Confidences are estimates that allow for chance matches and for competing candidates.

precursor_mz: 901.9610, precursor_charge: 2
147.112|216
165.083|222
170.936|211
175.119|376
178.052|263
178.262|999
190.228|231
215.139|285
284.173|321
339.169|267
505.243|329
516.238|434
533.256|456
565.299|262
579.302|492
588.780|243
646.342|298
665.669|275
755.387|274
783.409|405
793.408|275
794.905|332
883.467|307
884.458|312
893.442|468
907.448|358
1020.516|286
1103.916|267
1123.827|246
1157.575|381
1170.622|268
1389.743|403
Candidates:
- LTAQNHQNLHIQEEK, 99%
PTMs: none; Molecular formula: C76H123N25O26; Intensity explained: 46%; Protein match: Deoxynucleotidyltransferase terminal-interacting protein 2 (Dnttip2, Q8R2M2); Protein positions: 269-283; Measured neutral mass: 1801.907 Da
Assignments:
m/z 147.112: y1
m/z 215.139: b2
m/z 516.238: y4-NH3
m/z 533.256: y4
m/z 579.302: b10++
m/z 646.342: y5
m/z 755.387: b13-H2O++
m/z 783.409: y6
m/z 793.408: b7
m/z 794.905: y13++
m/z 893.442: p-NH3++
m/z 907.448: b8
m/z 1020.516: b9
m/z 1157.575: b10

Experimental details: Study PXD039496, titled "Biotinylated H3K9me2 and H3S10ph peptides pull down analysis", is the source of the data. The sample originates from Mus musculus. The sample: strain: EGFP-SSC cell line; material: spermatogonial stem cell lysate; treatment: H3K9me2 peptide bait; time: 48 h differentiation co-culture; extract: biotin-streptavidin peptide pull-down, on-bead digest. Protease: trypsin. Spectrometer: Orbitrap Fusion Lumos. Peaks come from MaxQuant's processed lists, in which most multiply charged fragments are given as 1+.